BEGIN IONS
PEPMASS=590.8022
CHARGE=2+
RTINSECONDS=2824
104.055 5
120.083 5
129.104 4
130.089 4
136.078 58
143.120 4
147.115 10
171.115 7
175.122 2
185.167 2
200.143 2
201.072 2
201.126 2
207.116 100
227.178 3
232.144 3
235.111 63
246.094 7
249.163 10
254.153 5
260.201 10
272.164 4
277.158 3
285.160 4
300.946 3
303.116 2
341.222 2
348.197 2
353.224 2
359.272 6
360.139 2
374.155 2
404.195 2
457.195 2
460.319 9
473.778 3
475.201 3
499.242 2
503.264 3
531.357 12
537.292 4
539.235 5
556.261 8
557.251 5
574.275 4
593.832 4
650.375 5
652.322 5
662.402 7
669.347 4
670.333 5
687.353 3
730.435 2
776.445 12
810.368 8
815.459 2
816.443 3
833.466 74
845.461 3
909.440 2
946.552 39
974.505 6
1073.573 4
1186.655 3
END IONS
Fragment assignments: y1 175.122, y2 232.144, y4 404.195, y5 503.264, y7 810.368, y8 909.440, b2 171.115, b3 272.164, b3-H2O 254.153, b4-H2O 353.224, a2 143.120, Imm-F 120.083
Candidate sequences: {"GLTVC(cam)FVGDGR": "90%"}
Modifications: carbamidomethylation on C5; Molecular formula: C50H81N15O16S; Precursor error: +16.3 ppm; Intensity explained: 8%; Cleavages seen: 7 of 10; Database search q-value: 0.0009; Order not shown by the fragments: G1-L2, C5-F6, G8-D9
Probably mixed in: AYIGNMATVIK, 2+, precursor 590.83. Ions: y1 147.115, b2 235.111, y2 260.201, b3 348.197, y3 359.272, y4 460.319, y5 531.357, y6 662.402, y7 776.445, y8 833.466, y9 946.552

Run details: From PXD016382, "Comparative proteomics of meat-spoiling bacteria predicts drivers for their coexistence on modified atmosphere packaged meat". Sample conditions: material: bacterial cells; medium: meat simulation medium; time: exponential growth phase. Proteins were cut into peptides with trypsin. Instrument: Q Exactive HF-X (fragmentation by HCD).